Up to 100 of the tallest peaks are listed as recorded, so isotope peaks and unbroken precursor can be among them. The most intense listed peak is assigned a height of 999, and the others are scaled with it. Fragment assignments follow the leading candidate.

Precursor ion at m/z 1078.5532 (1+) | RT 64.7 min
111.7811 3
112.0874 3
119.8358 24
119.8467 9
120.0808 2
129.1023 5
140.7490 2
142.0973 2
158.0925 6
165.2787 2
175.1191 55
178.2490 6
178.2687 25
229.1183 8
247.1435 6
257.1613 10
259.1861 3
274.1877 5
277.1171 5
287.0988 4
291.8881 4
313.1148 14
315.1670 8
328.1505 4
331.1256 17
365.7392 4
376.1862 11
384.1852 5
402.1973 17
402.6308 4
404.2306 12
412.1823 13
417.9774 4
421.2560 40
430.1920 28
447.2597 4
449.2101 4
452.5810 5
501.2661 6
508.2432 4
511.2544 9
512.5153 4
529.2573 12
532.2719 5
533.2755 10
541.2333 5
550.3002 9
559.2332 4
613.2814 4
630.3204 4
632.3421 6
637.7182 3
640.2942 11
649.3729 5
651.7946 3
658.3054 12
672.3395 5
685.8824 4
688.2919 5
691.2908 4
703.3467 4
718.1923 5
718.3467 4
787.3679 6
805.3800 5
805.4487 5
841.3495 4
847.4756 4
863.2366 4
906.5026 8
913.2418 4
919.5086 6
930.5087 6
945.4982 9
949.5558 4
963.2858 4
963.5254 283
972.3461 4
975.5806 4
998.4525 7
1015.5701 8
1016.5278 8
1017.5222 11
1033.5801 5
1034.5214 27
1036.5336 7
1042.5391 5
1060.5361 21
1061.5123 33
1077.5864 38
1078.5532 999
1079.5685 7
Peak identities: [(1078.5532, "precursor"), (963.5254, "y9"), (175.1191, "y1"), (421.2560, "y3"), (1061.5123, "precursor-NH3"), (430.1920, "b5"), (1060.5361, "precursor-H2O"), (331.1256, "b4"), (402.1973, "a5"), (412.1823, "b5-H2O"), (529.2573, "b6"), (658.3054, "b7"), (640.2942, "b7-H2O"), (376.1862, "int(VEF)"), (550.3002, "y4"), (511.2544, "b6-H2O"), (229.1183, "int(VE)"), (906.5026, "y8"), (315.1670, "int(GTGV)"), (632.3421, "y5-NH3"), (501.2661, "a6"), (247.1435, "int(FV)"), (787.3679, "b8-H2O"), (805.4487, "y7"), (274.1877, "y2"), (277.1171, "int(EF)"), (649.3729, "y5"), (805.3800, "b8"), (112.0874, "imm. R-NH3"), (120.0808, "imm. F")]
Hits: {"DGTGVVEFVR": "confident"}
Calculated mass: 1077.5455 Da | Precursor mass error: +0.4 ppm | Share of listed intensity explained: 80% | Bond coverage: 9 of 9 | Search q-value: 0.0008 | Protein: Serine/arginine-rich splicing factor 1 (SRSF1, Q07955) | Location: 155-164

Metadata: The sample comes from Homo sapiens. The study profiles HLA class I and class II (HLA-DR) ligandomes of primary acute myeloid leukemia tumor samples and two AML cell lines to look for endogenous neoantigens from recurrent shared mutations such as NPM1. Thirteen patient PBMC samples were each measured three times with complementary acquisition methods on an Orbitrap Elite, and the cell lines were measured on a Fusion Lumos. The sample: clinical group: acute myeloid leukemia; extract: HLA-bound peptides (immunoprecipitation). Sample preparation did not include digestion with a protease. The peptide ions were fragmented by HCD.